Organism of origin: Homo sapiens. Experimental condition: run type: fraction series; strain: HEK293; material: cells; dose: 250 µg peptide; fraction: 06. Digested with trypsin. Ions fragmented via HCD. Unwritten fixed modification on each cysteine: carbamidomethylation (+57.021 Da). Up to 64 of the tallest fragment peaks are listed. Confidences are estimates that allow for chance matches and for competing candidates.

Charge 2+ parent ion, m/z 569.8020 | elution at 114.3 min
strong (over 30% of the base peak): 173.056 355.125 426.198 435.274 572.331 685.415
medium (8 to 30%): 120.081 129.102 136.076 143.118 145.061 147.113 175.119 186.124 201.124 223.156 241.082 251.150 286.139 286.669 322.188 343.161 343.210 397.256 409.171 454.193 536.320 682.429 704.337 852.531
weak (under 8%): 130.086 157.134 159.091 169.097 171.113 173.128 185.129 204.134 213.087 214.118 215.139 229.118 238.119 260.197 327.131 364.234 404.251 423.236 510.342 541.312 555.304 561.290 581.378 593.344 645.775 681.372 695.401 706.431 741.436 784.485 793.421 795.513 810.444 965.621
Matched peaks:
175.119 → y1 +R
322.188 → y2 +F
435.274 → y3 +L
572.331 → y4 +H
286.669 → y4++
685.415 → y5 +I
343.210 → y5++
784.485 → y6 +V
241.082 → b2 +[Gln->pyro-Glu]-QE
355.125 → b3 +N
454.193 → b4 +V
704.337 → b6 +IH
555.304 → y4-NH3
213.087 → a2
327.131 → a3
426.198 → a4
561.290 → prec-NH3++
186.124 → internal NV-CO
214.118 → internal NV
223.156 → internal IH-CO
251.150 → internal IH
343.161 → internal ENV
364.234 → internal IHL
120.081 → imm(F)
Candidates: {"[Gln->pyro-Glu]-QENVIHLFR": "99%"}
Chemical formula: C52H79N15O14
Theoretical neutral mass: 1137.5931 Da
Error: -3.2 ppm
Explained intensity: 64%
Bonds covered: 7 of 8
Order not fixed by the main ion series: Q1-E2